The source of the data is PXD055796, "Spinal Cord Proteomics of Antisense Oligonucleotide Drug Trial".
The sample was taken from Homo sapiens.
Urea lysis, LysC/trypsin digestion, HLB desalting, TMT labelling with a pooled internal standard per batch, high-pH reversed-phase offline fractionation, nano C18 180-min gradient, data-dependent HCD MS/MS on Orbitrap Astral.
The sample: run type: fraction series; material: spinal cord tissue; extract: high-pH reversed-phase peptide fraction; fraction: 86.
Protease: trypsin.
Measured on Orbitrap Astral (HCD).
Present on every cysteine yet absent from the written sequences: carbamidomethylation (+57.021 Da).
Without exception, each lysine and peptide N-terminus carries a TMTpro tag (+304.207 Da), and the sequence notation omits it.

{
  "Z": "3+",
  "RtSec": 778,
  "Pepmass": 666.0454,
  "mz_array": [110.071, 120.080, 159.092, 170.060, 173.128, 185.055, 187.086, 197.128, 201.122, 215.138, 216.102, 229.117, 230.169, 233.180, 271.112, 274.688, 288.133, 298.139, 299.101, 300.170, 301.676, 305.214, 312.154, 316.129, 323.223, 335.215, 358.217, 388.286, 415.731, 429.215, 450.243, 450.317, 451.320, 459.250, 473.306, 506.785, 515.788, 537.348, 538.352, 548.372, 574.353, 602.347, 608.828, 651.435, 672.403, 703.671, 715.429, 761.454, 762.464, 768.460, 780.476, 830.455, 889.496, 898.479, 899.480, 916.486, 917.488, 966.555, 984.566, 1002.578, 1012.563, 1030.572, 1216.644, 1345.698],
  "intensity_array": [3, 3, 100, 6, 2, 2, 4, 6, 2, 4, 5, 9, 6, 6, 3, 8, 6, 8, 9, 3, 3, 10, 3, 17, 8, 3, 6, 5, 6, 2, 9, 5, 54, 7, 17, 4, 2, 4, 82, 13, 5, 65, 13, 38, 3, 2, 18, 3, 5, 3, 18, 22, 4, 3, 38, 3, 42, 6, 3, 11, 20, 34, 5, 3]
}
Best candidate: PAEIDSLWEISK
ID confidence: 0.99
Modifications: only the fixed ones
Monoisotopic mass: 1995.1174 Da
Backbone bonds with an ion: 10 of 11
From protein: NADH dehydrogenase [ubiquinone] flavoprotein 1, mitochondrial (NDUFV1, P49821)
Measured neutral mass: 1995.114 Da
Peaks accounted for: immonium W = 159.092, y2 = 538.352, b3 = 602.347, y1 = 451.320, b6 = 917.488, b6-H2O = 899.480, y3 = 651.435, b7 = 1030.572, b5 = 830.455, b7-H2O = 1012.563, y4 = 780.476, b4 = 715.429, internal WE = 316.129, b2 = 473.306, a7 = 1002.578, whole tag = 305.214, internal ID = 229.117, internal WE-CO = 288.133, y5 = 966.555, y4-H2O = 762.464, b8 = 1216.644, a3 = 574.353, a6 = 889.496, internal LW = 300.170, b9 = 1345.698, internal SL = 201.122, internal SL-CO = 173.128, internal LWE = 429.215